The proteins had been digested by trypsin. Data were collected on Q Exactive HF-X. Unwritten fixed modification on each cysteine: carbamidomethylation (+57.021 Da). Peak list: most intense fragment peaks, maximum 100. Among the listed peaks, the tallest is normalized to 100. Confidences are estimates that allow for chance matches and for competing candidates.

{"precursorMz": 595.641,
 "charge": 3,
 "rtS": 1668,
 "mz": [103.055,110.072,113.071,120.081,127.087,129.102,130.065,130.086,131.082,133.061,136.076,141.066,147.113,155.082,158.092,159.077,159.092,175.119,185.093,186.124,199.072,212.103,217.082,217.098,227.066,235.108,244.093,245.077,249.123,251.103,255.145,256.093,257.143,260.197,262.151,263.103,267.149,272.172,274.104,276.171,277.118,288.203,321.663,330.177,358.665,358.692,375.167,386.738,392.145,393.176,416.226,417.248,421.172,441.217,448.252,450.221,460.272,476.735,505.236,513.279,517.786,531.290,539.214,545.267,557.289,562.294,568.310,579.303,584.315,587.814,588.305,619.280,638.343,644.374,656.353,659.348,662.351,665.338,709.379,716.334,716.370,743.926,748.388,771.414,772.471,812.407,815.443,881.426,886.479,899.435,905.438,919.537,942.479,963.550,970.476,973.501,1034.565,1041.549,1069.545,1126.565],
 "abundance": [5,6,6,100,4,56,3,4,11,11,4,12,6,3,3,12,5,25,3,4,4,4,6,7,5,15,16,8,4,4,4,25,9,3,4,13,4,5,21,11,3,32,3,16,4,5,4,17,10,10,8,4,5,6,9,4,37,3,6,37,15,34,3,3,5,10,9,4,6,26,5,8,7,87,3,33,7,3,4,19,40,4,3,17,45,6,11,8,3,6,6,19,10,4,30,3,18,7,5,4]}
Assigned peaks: 175.12 = y1 +R, 262.15 = y2 +S, 448.25 = y4 +SV, 562.29 = y5 +N, 659.35 = y6 +P, 330.18 = y6^2+, 716.37 = y7 +G, 358.69 = y7^2+, 815.44 = y8 +V, 886.48 = y9 +A, 973.50 = y10 +S, 771.41 = y15^2+, 244.09 = b2 +DQ, 665.34 = b6, 812.41 = b7 +F, 899.44 = b8 +S, 450.22 = b8^2+, 970.48 = b9 +A, 1069.55 = b10 +V, 1126.57 = b11 +G, 158.09 = y1-17, 545.27 = y5-17, 321.66 = y6-17^2+, 227.07 = b2-17, 881.43 = b8-18, 441.22 = b8-18^2+, 476.74 = b9-18^2+, 942.48 = a9, 1041.55 = a10, 656.35 = int. PRPAFS, 120.08 = immonium F
Peptide: DQPRPAFSAVGPNSVSR, 0.99
Calculated mass: 1783.8965 Da; Explained intensity: 33%; Cleavages seen: 11 of 16; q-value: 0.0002; Observed mass: 1783.901 Da; Residues whose order the peaks leave open: D1-Q2, P3-A6, S14-V15